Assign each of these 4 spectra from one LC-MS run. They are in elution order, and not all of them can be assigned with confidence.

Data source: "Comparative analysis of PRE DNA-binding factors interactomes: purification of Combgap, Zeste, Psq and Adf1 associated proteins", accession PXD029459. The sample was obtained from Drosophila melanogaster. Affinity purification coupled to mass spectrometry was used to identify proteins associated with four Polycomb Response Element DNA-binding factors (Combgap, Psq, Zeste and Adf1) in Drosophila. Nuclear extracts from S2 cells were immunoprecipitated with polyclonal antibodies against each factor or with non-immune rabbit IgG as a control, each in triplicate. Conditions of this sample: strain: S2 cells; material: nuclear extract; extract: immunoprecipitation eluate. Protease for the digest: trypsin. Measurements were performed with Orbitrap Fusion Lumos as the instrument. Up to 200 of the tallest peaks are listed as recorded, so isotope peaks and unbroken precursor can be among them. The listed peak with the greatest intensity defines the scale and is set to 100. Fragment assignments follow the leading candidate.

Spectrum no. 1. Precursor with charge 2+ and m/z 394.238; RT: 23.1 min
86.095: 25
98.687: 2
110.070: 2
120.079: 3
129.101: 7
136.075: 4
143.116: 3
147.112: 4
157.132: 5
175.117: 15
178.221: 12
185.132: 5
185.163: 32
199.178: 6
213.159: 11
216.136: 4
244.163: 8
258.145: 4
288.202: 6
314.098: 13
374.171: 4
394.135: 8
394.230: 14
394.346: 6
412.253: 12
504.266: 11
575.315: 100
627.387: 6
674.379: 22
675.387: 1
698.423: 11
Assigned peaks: none made
Possible peptides: unknown

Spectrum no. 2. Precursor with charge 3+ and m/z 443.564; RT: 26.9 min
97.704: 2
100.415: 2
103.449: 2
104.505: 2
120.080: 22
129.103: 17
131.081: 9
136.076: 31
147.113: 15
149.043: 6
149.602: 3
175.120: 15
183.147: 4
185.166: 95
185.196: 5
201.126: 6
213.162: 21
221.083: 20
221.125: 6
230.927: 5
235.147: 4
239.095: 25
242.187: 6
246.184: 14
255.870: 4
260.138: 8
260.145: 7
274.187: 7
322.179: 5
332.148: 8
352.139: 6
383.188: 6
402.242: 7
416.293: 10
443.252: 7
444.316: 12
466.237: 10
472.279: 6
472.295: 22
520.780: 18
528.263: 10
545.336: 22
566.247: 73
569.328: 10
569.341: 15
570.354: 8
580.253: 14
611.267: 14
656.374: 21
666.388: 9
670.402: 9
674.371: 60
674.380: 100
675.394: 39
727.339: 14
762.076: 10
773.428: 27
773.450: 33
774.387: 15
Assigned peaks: y(1) +R = 175.120, y(4) +PIS = 472.295, y(5) +P = 569.341, y(6) +P = 666.388, b(4) = 566.247, b(5)²⁺ +P = 332.148, imm. F = 120.080
Possible peptides: {"M[+15.9949]RDFPPPPISR": "more likely than not, 65%"}

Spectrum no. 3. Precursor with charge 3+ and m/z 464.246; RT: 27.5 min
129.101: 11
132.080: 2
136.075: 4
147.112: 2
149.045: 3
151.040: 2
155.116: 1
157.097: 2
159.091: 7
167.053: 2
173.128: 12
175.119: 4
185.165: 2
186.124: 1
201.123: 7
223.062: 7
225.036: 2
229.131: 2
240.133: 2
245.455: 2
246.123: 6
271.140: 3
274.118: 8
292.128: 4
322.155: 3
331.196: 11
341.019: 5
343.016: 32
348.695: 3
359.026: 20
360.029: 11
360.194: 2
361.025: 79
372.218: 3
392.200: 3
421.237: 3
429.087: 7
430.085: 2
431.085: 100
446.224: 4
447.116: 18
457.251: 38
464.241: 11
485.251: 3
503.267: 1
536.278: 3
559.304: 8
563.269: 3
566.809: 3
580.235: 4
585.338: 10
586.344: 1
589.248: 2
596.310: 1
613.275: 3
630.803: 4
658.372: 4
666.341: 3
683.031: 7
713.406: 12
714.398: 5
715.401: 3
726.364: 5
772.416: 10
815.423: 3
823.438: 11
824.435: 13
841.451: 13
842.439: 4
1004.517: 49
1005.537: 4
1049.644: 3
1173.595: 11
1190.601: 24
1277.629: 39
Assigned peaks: none made
Possible peptides: unknown

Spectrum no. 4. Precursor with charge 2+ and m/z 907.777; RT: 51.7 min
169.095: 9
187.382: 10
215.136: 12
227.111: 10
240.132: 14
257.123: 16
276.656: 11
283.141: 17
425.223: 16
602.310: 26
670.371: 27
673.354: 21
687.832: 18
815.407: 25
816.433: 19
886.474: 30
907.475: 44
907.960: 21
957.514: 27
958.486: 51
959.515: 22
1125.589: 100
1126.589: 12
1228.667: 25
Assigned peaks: none made
Possible peptides: unknown